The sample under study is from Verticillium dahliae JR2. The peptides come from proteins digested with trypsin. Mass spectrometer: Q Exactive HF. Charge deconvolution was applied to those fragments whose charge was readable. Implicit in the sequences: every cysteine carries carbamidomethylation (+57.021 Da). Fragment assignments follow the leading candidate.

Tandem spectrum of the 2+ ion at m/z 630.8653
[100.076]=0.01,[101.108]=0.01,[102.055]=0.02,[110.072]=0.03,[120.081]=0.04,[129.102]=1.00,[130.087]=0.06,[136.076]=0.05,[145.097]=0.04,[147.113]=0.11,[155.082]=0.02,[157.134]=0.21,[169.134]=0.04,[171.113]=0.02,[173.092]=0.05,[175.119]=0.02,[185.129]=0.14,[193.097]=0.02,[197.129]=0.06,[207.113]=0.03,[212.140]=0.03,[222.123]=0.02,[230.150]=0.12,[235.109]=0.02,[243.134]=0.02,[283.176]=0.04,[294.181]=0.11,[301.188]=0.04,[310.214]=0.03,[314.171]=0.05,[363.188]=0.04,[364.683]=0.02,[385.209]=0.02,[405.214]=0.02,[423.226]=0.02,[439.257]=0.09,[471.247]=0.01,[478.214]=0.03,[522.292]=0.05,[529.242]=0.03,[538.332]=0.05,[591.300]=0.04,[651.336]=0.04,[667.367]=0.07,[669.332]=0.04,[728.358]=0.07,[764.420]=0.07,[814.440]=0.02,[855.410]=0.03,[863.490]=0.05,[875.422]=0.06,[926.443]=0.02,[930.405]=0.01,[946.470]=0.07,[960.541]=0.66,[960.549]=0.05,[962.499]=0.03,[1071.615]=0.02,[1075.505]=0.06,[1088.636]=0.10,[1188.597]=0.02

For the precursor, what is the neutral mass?
That works out to 1259.716 Da: (m/z − 1.00728) × 2.

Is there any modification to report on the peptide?
No modifications to list.

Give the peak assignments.
147.113 y1 +K | 294.181 y2 +F | 423.226 y3 +E | 522.292 y4 +V | 651.336 y5 +E | 764.420 y6 +I | 863.490 y7 +V | 960.541 y8 +P | 1088.636 y9 +K | 173.092 b2 +AT | 301.188 b3 +K | 129.102 y1-18 | 130.087 y1-17 | 405.214 y3-18 | 1071.615 y9-17 | 155.082 b2-18 | 283.176 b3-18 | 145.097 a2 | 310.214 PVI internal | 439.257 PVIE internal | 471.247 IEVE internal | 667.367 PVIEVE internal | 101.108 K immonium | 102.055 E immonium | 120.081 F immonium

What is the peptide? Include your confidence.
ATKPVIEVEFK, 99%

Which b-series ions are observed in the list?
b2 and b3.